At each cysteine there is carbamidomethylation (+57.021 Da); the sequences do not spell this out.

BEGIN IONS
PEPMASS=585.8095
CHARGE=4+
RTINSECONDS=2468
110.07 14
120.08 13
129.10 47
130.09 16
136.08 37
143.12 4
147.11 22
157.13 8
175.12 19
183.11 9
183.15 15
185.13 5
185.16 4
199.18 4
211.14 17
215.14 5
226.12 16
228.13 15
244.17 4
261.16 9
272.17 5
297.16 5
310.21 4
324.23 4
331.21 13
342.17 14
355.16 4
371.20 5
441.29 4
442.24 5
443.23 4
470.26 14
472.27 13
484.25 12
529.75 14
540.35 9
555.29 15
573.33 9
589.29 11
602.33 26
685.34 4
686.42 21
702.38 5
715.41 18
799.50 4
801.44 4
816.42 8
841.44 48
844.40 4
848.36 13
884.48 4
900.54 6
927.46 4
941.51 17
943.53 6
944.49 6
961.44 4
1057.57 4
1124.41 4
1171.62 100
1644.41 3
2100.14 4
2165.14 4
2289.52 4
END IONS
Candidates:
#1 KLAQVEGDLEANKQNLEQANK: 90%
Modifications: none; Calculated mass: 2339.2081 Da; Bond coverage: 9 of 20; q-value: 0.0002; Source protein: Tropomyosin-1 (408414, A0A7M7GLV1); Protein positions: 49-69; Taxon: Apis mellifera; Order not shown by the fragments: K1-Q4, E6-D8, L9-K13, E17-A19
Peak labels: 841.44 is b8; 129.10 is y1-H2O; 147.11 is y1; 130.09 is y1-NH3; 589.29 is y5; 261.16 is y2; 540.35 is b5; 816.42 is y7; 944.49 is y8; 442.24 is y4-H2O; 702.38 is y6; 927.46 is y8-NH3; 443.23 is y4-NH3; 441.29 is b4

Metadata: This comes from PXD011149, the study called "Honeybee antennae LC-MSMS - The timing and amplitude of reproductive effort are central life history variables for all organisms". Derived from Apis mellifera. The peptides result from digestion with trypsin. The mass spectrometer used for acquisition was Q Exactive.